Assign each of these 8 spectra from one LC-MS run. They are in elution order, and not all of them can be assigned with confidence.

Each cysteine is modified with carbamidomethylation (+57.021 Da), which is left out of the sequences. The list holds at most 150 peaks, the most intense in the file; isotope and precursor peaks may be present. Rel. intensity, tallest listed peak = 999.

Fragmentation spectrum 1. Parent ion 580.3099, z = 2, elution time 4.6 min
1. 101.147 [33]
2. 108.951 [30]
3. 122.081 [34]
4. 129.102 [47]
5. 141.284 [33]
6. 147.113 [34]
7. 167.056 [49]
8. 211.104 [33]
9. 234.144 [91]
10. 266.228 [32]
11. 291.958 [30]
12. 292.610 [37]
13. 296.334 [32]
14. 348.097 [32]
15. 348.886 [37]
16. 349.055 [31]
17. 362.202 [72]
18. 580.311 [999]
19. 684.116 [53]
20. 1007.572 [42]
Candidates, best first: unassigned

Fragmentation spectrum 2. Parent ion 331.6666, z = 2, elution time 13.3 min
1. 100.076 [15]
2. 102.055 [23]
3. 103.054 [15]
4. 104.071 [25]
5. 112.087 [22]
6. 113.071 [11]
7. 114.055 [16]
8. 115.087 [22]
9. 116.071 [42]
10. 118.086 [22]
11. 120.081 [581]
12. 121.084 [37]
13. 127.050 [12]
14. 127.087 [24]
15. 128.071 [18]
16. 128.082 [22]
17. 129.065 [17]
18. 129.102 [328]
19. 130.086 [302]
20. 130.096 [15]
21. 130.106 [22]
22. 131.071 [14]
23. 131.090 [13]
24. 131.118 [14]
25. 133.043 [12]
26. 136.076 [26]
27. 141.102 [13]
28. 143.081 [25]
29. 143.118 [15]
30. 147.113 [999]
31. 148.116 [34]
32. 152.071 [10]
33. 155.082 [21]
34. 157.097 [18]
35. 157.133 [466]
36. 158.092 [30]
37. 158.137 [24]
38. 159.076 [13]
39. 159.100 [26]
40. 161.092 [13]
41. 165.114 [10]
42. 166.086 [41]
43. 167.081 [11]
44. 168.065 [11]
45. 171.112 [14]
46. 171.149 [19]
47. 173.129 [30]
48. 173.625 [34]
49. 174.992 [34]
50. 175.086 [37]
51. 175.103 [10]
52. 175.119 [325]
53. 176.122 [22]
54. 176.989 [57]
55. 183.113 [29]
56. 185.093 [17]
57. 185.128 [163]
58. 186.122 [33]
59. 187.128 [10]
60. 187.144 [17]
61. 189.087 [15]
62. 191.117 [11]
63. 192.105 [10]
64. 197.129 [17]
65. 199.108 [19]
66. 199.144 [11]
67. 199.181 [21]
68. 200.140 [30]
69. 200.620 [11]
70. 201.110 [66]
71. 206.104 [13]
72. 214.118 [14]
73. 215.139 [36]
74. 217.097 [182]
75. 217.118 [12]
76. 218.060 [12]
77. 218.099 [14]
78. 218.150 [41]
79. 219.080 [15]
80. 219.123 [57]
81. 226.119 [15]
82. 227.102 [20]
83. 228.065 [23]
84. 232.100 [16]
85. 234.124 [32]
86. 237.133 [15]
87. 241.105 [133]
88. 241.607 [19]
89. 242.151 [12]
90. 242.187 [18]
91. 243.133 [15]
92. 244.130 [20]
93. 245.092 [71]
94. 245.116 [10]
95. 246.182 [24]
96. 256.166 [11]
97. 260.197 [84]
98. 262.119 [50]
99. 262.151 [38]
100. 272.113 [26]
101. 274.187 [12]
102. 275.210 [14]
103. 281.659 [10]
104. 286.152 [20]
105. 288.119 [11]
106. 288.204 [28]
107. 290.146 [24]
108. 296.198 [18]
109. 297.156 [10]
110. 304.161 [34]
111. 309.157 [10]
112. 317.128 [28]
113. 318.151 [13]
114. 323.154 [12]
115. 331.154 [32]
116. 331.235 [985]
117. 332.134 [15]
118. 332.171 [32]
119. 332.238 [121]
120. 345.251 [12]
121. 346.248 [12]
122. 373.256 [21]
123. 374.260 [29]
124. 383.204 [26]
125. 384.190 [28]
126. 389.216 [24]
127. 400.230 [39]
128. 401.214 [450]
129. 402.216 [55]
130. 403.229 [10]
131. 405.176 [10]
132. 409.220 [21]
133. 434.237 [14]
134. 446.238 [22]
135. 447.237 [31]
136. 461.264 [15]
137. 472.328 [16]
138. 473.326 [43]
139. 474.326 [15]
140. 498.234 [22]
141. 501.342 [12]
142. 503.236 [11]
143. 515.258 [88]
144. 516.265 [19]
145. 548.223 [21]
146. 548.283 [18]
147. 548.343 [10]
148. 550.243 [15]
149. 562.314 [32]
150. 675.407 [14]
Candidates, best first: not identified

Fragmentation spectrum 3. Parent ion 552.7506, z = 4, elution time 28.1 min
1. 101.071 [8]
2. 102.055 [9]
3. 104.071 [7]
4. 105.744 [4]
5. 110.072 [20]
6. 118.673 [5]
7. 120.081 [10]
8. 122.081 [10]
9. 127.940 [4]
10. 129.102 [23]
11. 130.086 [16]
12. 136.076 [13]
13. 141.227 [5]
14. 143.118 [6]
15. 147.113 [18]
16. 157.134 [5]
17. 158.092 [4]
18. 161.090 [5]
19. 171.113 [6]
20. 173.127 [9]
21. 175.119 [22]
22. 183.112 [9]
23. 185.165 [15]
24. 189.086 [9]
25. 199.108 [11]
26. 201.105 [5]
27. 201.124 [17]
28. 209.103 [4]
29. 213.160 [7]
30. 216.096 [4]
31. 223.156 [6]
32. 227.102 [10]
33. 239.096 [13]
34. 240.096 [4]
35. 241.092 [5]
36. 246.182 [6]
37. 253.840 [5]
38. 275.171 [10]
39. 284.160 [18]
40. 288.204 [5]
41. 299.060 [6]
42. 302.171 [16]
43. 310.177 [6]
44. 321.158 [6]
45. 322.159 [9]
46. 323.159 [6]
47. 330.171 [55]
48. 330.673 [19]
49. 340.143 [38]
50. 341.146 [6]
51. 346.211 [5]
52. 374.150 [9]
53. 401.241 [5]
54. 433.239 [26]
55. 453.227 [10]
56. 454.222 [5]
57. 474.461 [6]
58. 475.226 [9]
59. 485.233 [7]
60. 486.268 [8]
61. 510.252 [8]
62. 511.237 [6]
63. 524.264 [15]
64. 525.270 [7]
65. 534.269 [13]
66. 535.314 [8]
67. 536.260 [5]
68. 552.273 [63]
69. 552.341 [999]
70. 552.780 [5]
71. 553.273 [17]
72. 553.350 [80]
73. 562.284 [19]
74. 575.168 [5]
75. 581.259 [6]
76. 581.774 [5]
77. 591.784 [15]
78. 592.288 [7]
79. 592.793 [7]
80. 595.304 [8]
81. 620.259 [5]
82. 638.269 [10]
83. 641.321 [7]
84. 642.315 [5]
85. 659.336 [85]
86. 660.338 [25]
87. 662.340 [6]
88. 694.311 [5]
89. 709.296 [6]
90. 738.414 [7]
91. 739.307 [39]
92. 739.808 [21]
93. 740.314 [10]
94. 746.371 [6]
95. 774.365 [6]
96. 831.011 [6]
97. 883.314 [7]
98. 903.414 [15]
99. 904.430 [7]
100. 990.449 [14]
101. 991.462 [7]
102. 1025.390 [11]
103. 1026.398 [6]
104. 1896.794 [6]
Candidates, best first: unassigned

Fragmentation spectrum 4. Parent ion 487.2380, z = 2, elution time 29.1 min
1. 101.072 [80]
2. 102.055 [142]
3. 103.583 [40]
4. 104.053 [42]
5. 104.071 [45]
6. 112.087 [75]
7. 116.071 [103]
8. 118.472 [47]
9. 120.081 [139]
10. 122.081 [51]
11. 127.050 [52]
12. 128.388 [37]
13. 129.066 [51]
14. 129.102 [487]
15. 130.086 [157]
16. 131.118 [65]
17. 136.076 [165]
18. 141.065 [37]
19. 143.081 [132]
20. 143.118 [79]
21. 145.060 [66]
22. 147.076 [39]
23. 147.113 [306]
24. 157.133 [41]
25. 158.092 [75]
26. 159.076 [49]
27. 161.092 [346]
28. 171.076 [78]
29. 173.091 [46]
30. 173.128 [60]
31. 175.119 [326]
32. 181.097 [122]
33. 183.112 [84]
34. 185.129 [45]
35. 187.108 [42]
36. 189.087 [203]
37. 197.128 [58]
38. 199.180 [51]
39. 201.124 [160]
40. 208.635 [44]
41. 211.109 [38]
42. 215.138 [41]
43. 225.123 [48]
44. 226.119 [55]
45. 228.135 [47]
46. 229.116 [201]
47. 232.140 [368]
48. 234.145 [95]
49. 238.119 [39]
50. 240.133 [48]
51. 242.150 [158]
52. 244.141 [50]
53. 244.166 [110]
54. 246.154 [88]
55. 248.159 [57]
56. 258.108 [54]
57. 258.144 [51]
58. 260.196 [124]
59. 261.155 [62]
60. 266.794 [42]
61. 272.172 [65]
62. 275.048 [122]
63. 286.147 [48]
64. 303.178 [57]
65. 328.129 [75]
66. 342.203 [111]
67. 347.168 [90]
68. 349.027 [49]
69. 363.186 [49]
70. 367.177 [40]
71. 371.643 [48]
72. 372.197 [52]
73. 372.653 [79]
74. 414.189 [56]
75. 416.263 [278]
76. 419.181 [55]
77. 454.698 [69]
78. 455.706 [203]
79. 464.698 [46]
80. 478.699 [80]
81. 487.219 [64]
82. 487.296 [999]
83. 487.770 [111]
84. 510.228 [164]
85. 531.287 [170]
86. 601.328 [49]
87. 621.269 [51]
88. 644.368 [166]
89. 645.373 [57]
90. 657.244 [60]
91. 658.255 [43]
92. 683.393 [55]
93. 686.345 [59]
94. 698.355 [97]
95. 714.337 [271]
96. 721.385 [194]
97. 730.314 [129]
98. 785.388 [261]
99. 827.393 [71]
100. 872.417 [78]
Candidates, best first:
#1 TSSGM(ox)FLSK (75%)
#2 none of these (25%)
Peaks accounted for: {"147.113": "y(1)+", "234.145": "y(2)+", "698.355": "y(6)+", "785.388": "y(7)+", "872.417": "y(8)+", "189.087": "b(2)+", "129.102": "y(1)-H2O+", "130.086": "y(1)-NH3+", "721.385": "y(7)-CH4SO+", "171.076": "b(2)-H2O+", "258.108": "b(3)-H2O+", "161.092": "a(2)+", "104.053": "imm M", "120.081": "imm F"}

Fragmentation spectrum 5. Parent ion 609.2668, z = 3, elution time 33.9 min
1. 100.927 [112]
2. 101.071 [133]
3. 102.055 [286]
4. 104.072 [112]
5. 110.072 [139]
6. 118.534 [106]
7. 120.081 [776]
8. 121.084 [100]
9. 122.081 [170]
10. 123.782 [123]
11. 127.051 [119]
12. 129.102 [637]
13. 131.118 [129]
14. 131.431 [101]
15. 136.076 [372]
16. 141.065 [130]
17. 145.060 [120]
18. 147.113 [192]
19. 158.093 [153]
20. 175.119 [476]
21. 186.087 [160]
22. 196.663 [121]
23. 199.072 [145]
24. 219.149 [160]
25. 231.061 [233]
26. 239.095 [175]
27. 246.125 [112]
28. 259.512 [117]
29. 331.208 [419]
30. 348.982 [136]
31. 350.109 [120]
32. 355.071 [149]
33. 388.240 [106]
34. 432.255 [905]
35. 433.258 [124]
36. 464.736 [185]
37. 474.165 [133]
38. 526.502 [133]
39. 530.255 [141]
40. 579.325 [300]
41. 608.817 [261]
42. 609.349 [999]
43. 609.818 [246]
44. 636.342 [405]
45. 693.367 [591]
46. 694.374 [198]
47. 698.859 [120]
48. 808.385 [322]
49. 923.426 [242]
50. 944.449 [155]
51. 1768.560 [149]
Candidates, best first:
#1 ANKSEEEDDDGGFTGVR (99%)
Elemental formula: C73H112N22O33 | Calculated mass: 1824.7762 Da | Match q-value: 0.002 | Order taken from the database: A1-N2, K3-E5, E6-D8, G15-V16
Peaks accounted for: {"175.119": "y(1)+", "331.208": "y(3)+", "432.255": "y(4)+", "579.325": "y(5)+", "636.342": "y(6)+", "693.367": "y(7)+", "808.385": "y(8)+", "923.426": "y(9)+", "186.087": "b(2)+", "530.255": "b(5)+", "158.093": "a(2)+", "231.061": "DD internal", "102.055": "imm E", "120.081": "imm F", "121.084": "imm F iso1", "433.258": "y(4)+ iso1", "694.374": "y(7)+ iso1"}

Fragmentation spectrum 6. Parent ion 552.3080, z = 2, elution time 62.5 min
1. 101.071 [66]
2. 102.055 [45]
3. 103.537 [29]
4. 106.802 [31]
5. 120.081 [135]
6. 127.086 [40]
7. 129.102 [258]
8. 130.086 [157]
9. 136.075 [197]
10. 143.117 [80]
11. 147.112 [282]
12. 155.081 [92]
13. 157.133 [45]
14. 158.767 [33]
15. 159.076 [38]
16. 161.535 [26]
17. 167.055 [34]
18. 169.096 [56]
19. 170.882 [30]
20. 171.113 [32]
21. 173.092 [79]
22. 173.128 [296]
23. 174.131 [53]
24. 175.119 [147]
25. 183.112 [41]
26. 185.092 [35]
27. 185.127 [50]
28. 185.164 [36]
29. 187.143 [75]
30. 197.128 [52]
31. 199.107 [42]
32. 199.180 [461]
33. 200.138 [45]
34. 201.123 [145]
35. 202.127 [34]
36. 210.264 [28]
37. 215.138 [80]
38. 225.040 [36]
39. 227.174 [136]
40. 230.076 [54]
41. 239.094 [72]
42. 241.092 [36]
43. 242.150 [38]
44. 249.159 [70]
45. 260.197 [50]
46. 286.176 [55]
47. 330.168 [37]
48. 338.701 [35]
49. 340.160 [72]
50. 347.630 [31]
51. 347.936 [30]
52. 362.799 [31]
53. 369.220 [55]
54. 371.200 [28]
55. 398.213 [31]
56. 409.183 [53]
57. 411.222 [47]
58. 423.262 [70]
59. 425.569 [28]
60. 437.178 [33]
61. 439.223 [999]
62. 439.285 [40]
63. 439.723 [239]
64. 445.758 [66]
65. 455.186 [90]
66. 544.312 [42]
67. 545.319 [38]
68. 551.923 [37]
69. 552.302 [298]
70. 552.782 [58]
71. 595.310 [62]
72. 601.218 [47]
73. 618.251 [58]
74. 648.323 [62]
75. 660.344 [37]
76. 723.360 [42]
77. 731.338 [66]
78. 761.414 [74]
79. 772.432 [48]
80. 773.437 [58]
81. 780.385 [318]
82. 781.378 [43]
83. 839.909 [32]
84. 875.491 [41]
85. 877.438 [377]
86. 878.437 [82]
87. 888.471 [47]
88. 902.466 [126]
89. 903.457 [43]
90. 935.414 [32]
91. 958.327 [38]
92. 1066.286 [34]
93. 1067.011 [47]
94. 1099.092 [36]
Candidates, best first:
#1 LIPGANDYIK (90%)
Elemental formula: C51H82N12O15 | Calculated mass: 1102.6023 Da | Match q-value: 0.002 | Source protein: sphinganine-1-phosphate aldolase (AXG93_1847s1160, A0A176VI99) | Order taken from the database: A5-D7
Peaks accounted for: {"147.112": "y(1)+", "260.197": "y(2)+", "423.262": "y(3)+", "723.360": "y(6)+", "780.385": "y(7)+", "877.438": "y(8)+", "439.223": "y(8)++", "227.174": "b(2)+", "129.102": "y(1)-H2O+", "130.086": "y(1)-NH3+", "199.180": "a(2)+", "552.302": "precursor++", "127.086": "PG-CO internal", "155.081": "PG internal", "230.076": "ND internal", "340.160": "PGAN internal", "455.186": "PGAND internal", "618.251": "PGANDY internal", "136.075": "imm Y", "439.723": "y(8)++ iso1", "878.437": "y(8)+ iso1"}

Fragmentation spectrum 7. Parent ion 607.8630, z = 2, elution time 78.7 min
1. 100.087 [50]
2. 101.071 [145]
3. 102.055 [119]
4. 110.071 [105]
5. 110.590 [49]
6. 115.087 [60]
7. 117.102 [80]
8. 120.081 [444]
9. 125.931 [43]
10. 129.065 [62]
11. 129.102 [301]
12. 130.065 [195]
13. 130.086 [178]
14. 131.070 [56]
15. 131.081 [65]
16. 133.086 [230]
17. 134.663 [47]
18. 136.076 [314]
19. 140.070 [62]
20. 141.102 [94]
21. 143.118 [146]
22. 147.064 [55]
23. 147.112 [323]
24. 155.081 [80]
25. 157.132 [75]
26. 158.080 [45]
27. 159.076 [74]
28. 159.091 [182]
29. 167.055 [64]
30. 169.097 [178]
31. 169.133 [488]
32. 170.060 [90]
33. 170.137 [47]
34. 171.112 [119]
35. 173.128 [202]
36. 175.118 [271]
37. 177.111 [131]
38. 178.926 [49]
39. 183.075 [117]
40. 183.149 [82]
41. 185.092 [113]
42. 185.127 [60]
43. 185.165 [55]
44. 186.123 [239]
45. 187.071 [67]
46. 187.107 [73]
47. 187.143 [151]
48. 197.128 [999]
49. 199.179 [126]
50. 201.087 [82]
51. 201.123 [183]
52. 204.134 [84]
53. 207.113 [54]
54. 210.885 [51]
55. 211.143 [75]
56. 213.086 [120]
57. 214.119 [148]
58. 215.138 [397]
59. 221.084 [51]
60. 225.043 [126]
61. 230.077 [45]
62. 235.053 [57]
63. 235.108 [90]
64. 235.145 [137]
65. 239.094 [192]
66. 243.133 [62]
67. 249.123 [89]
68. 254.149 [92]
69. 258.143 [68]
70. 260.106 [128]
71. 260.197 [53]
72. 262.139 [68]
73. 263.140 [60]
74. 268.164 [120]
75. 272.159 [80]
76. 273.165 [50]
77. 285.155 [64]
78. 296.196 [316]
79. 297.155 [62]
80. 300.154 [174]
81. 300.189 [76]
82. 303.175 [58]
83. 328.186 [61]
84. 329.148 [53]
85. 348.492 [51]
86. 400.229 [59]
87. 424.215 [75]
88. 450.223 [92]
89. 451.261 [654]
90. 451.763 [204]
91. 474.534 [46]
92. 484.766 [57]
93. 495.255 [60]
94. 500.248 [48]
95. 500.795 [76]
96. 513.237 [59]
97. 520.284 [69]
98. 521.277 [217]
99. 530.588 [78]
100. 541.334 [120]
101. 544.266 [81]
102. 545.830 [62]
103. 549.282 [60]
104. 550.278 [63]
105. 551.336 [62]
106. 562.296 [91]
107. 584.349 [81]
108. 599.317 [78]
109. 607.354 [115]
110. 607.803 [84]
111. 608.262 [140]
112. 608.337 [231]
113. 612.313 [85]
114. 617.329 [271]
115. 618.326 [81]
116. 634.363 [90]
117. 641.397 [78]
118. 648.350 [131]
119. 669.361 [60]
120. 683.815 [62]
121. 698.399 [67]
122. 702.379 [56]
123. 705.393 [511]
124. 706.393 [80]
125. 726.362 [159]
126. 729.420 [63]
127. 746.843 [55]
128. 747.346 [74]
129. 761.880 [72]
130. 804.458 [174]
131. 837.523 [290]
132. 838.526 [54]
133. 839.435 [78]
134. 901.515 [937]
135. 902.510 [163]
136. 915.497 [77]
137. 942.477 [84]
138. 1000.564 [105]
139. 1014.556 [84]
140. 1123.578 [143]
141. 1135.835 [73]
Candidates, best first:
#1 LTVPVAIAM(ox)VGK (99%)
Elemental formula: C55H99N13O15S | Calculated mass: 1213.7104 Da | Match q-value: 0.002 | Order taken from the database: L1-T2, A8-V10
Peaks accounted for: {"147.112": "y(1)+", "204.134": "y(2)+", "521.277": "y(5)+", "634.363": "y(6)+", "705.393": "y(7)+", "804.458": "y(8)+", "901.515": "y(9)+", "451.261": "y(9)++", "500.795": "y(10)++", "215.138": "b(2)+", "129.102": "y(1)-H2O+", "130.086": "y(1)-NH3+", "186.123": "y(2)-H2O+", "187.107": "y(2)-NH3+", "617.329": "y(6)-NH3+", "641.397": "y(7)-CH4SO+", "197.128": "b(2)-H2O+", "296.196": "b(3)-H2O+", "187.143": "a(2)+", "268.164": "PVA internal", "599.317": "PVAIAM(ox) internal", "451.763": "y(9)++ iso1", "706.393": "y(7)+ iso1"}

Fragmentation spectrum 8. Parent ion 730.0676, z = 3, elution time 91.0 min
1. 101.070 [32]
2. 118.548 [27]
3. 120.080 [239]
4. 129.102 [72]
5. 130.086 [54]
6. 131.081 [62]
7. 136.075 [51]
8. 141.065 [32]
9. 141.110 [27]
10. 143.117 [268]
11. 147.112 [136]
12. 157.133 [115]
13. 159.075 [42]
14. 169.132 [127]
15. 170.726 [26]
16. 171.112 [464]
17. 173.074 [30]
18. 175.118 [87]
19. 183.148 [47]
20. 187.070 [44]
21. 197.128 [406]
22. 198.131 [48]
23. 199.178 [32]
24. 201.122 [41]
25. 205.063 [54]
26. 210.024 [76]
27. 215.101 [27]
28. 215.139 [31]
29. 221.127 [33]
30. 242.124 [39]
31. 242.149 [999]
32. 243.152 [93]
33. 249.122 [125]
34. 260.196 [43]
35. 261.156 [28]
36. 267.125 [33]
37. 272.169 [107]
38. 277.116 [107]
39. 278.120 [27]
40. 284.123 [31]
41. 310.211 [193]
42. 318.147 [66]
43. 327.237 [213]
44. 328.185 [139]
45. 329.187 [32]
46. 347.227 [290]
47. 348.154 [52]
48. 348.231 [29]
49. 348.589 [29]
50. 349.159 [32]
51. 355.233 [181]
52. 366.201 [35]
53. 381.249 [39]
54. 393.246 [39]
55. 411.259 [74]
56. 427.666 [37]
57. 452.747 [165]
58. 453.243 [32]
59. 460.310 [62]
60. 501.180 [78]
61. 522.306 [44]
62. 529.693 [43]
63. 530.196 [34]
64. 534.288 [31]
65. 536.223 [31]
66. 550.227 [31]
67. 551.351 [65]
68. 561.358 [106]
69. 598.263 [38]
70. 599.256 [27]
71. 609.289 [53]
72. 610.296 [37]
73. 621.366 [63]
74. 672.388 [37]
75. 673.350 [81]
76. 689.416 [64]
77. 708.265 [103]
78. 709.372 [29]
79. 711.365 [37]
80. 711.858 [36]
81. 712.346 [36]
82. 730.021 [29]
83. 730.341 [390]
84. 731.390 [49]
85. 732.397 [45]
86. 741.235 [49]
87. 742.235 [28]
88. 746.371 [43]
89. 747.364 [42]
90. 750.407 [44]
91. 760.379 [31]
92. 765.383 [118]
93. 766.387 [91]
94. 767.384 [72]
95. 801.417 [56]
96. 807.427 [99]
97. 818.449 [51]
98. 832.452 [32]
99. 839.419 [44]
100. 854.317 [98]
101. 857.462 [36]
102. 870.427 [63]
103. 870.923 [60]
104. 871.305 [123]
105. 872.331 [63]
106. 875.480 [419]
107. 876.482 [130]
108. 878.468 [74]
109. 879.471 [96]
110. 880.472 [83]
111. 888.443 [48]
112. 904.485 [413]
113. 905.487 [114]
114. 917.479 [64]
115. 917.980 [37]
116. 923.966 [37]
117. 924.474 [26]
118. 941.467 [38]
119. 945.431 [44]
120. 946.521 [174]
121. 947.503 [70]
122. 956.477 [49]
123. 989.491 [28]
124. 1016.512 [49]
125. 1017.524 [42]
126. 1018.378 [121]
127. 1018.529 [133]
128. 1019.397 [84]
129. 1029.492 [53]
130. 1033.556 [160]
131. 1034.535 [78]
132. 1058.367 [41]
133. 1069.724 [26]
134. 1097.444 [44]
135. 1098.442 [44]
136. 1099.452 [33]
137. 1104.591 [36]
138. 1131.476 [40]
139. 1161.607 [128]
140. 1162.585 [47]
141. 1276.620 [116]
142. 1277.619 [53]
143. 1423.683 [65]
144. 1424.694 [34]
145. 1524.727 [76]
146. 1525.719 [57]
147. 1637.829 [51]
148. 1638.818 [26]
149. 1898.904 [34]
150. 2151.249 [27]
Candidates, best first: no peptide assigned

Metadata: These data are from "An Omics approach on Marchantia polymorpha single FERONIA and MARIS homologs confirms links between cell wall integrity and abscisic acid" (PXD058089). In terms of species, the sample is from Marchantia polymorpha. Thalli with rhizoids ground, urea/DTT extraction, chloroform-methanol precipitation, trypsin digest; pooled library SCX StageTip fractionation; EASY-nLC 1200 C18 nanoLC, Q Exactive Plus, data-dependent Top15 HCD. Conditions of this sample: run type: fraction series; material: thallus with rhizoids; pooled conditions: Tak-1, Tak-2, Mpfer-1, Mpmri-1; extract: strong cation exchange fractionation; fraction: SCX fraction 6. Proteins were subjected to digestion with trypsin. Fragmentation by HCD; spectra measured on Q Exactive Plus.